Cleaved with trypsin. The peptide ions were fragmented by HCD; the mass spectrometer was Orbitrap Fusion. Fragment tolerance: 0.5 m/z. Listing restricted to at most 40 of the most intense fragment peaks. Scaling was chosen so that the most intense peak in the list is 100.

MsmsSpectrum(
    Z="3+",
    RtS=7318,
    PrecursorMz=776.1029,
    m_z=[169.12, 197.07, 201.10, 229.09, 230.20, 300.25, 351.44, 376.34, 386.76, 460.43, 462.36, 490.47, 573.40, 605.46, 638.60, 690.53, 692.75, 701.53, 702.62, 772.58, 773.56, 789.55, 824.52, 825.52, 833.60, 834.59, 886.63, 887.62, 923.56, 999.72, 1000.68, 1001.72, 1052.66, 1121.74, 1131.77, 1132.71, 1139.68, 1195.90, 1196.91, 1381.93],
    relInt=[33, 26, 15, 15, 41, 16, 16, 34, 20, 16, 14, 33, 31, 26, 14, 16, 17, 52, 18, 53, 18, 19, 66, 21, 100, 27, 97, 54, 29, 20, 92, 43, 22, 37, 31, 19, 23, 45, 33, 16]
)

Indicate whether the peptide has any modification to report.
Yes. Modification(s): a TMT 6/10/11-plex tag on the N-terminus.

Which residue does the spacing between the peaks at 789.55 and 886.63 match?
It works out to 97.08, which fits proline (P) (residue mass 97.05).

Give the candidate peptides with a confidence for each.
(+229.16)-ETLQALDMPVLPVTATEIR (confidence 0.99)

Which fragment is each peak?
ion	m/z
b(4)++	351.44
b(2)	460.43
b(3)	573.40
y(6)	690.53
b(4)	701.53
b(4) 13C	702.62
b(5)	772.58
b(5) 13C	773.56
y(7)	789.55
y(8)	886.63
y(8) 13C	887.62
y(9)	999.72
b(7)	1000.68
b(7) 13C	1001.72
b(8)	1131.77
b(8) 13C	1132.71
y(11)	1195.90
y(11) 13C	1196.91

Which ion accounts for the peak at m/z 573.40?
At m/z 573.40: b(3), corresponding to the first 3 residues (ETL), charge 1+.